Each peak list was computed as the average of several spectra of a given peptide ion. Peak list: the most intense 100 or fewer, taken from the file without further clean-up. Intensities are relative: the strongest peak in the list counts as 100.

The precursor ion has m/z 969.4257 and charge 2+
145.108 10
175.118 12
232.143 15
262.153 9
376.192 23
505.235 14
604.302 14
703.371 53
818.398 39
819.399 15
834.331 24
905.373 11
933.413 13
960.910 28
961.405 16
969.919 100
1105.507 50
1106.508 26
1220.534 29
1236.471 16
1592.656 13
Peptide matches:
1. [iTRAQ4plex]-SNDQEDATDDVVENSR, probability 99%
PTMs: an iTRAQ 4-plex tag on the N-terminus
Elemental formula: C72[13C]3H120N23[15N]O36
Calculated mass: 1936.8368 Da
Backbone bonds with an ion: 11 of 15
Matched peaks:
- 703.371: y6
- 1105.507: y10
- 818.398: y7
- 1220.534: y11
- 960.910: parent-NH3^2
- 1106.508: y10 13C
- 376.192: y3
- 961.405: parent-NH3^2 13C
- 819.399: y7 13C
- 232.143: b1
- 604.302: y5
- 505.235: y4
- 1592.656: y14
- 175.118: y1
- 145.108: intact tag
- 262.153: y2

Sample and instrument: The sample analysed here came from Plasmodium falciparum. Spectra were acquired by HCD fragmentation.